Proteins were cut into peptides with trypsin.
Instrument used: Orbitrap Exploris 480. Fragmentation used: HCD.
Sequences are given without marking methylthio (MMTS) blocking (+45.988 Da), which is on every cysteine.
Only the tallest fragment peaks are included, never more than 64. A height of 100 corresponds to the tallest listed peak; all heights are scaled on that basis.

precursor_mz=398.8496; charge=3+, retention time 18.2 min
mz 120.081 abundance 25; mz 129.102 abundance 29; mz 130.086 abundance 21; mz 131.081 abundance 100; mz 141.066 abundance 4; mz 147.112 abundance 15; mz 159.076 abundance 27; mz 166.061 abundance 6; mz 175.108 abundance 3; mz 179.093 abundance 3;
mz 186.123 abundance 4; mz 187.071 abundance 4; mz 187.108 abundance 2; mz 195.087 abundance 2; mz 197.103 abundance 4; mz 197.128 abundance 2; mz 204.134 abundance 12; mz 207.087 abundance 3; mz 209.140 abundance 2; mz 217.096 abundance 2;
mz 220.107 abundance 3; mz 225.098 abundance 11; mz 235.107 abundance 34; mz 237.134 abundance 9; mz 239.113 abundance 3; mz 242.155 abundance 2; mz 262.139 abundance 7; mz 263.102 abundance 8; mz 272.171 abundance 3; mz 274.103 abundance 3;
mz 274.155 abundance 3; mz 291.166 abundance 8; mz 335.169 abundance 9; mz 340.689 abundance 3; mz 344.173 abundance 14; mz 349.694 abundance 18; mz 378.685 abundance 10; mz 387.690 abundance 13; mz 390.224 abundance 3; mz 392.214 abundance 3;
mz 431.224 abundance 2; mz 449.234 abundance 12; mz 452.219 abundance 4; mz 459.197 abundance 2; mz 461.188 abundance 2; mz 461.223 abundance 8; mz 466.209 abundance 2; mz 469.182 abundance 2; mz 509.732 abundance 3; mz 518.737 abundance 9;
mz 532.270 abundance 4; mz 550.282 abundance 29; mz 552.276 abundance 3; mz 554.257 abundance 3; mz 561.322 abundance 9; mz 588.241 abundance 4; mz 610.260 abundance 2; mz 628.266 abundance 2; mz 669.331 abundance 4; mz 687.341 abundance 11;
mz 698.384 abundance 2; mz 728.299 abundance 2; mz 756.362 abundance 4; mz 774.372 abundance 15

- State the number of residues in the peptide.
  A total of 12 residues.

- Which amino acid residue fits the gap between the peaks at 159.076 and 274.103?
  The step is 115.027; aspartate (D) has residue mass 115.027 and matches it.

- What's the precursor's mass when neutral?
  First m/z − 1.00728, then × 3: 1193.527 Da.

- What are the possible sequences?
  SADFSHTGTSGK
Chance of being right: 99%

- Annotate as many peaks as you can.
  120.08: imm(F), 129.10: y1-H2O, 130.09: y1-NH3, 131.08: a2, 141.07: b2-H2O, 147.11: y1, 159.08: b2, 186.12: y2-H2O, 187.07: int. AD, 187.11: y2-NH3, 197.10: int. SH-CO, 204.13: y2, 207.09: int. SH-H2O, 217.10: int. FS-H2O, 225.10: int. SH, 235.11: int. FS, 239.11: int. HT, 263.10: int. DF, 274.10: b3, 291.17: y3, 335.17: y7-H2O++, 344.17: y7++, 378.69: y8-H2O++, 387.69: y8++, 392.21: y4, 431.22: y5-H2O, 449.23: y5, 452.22: y9-H2O++, 461.22: y9++, 509.73: y10-H2O++, 518.74: y10++, 532.27: y6-H2O, 550.28: y6, 554.26: y11++, 669.33: y7-H2O, 687.34: y7, 728.30: b7-H2O, 756.36: y8-H2O, 774.37: y8

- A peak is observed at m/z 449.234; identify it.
  For m/z 449.234, the assignment is y5: the last 5 residues (GTSGK), charge 1+.

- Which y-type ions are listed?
  y1, y2, y3, y4, y5, y6, y7, y8, y9, y10 and y11.